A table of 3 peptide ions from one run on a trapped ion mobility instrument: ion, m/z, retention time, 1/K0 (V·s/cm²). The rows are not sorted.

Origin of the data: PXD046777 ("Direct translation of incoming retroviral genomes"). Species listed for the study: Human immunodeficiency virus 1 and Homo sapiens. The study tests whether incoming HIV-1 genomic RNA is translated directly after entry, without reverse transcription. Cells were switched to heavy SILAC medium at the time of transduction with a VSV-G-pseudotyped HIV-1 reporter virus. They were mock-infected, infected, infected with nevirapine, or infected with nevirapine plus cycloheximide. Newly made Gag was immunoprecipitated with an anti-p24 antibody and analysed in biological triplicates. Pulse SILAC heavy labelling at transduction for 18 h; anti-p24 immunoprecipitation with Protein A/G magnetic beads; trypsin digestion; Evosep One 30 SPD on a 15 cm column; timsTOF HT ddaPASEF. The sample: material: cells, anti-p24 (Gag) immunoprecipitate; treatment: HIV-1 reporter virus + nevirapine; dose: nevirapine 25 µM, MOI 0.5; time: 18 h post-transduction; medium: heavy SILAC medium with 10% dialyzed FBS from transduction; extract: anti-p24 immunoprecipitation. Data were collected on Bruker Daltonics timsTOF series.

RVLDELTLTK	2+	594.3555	17.6	0.937
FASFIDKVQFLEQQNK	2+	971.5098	29.6	1.206
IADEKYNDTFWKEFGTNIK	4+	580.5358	26.5	0.852